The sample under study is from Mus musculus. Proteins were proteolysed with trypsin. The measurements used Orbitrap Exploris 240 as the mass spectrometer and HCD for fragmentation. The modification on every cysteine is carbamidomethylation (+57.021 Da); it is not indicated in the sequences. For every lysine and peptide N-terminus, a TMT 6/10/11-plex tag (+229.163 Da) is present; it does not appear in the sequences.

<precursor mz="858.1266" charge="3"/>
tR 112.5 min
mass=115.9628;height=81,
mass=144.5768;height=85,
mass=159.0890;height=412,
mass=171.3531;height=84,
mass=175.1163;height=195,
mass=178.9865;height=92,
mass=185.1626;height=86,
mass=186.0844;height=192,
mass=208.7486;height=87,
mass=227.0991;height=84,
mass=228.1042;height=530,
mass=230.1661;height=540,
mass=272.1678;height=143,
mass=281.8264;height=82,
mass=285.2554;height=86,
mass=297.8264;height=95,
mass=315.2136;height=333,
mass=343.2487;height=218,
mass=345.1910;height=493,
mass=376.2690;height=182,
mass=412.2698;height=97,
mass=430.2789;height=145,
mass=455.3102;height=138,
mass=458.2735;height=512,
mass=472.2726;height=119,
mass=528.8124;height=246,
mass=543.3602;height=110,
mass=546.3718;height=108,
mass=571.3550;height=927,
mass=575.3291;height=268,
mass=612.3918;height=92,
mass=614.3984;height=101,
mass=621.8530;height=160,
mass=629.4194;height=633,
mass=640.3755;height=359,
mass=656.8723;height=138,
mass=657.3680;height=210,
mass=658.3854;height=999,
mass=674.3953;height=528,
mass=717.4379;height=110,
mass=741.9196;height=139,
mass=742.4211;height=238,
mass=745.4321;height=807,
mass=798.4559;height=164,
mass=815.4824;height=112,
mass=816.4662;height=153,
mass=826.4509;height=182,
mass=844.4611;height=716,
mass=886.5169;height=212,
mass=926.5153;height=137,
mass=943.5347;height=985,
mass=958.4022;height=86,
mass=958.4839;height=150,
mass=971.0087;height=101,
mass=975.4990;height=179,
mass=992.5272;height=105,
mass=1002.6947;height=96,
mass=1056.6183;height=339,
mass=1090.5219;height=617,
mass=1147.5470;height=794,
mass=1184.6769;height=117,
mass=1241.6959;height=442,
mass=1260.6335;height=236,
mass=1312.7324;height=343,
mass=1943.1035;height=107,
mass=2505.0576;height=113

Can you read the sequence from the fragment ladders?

Given a precursor m/z of 858.1266 and a charge of 3+, the neutral mass equals 2571.358 Da.

y ions read from the C-terminal end; the starting point is water plus a proton (19.018):
y1 175.1163: +156.0985 = R
y2 272.1678: +97.0515 = P
y3 629.4194: +357.2516 = K(+229.16)
y 815.4824: +186.0630 = perhaps W, or A + D, or E + G (order unknown)
y 886.5169: +71.0345 = A
y 943.5347: +57.0178 = G
y 1056.6183: +113.0836 = L/I
y 1184.6769: +128.0586 = Q
y 1241.6959: +57.0190 = G
y 1312.7324: +71.0365 = A
The gap from the last y ion to the whole peptide (MH+) is 1259.63, which corresponds to a gap (residues unknown)

The b ladder begins at 1.007 (a proton) and is read from the N-terminus:
b1 345.1910: +344.1837 = D with the terminal +229.16
b2 458.2735: +113.0825 = L/I
b3 571.3550: +113.0815 = L/I
b4 658.3854: +87.0304 = S
b5 844.4611: +186.0757 = W
b6 975.4990: +131.0379 = M
b7 1090.5219: +115.0229 = D
b8 1147.5470: +57.0251 = G
b9 1260.6335: +113.0865 = L/I

Result: DLLSWMDGLAGQLGA[186.0630 Da]KPR, incomplete where a mass is shown. Each L may be isoleucine.

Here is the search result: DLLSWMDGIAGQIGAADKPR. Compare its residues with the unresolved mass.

186.0630 = AD (calculated 186.064)
Total: 2571.388 Da calculated, 2571.358 Da from the precursor.

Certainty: 99%
Fragment assignments:
* 159.09 = imm W
* 175.12 = y1
* 186.08 = internal GQ
* 230.17 = tag ion
* 272.17 = y2
* 315.21 = y3²⁺
* 345.19 = b1
* 430.28 = a2
* 455.31 = internal KP
* 458.27 = b2
* 472.27 = y7²⁺
* 528.81 = y8²⁺
* 543.36 = a3
* 571.36 = b3
* 612.39 = y3-NH3
* 629.42 = y3
* 640.38 = b4-H2O
* 656.87 = y11²⁺
* 657.37 = y11²⁺+i
* 658.39 = b4
* 741.92 = y13²⁺
* 742.42 = y13²⁺+i
* 798.46 = y5-NH3
* 815.48 = y5
* 816.47 = a5
* 826.45 = b5-H2O
* 844.46 = b5
* 886.52 = y6
* 926.52 = y7-NH3
* 943.53 = y7
* 975.50 = b6
* 1056.62 = y8
* 1090.52 = b7
* 1147.55 = b8
* 1184.68 = y9
* 1241.70 = y10
* 1260.63 = b9
* 1312.73 = y11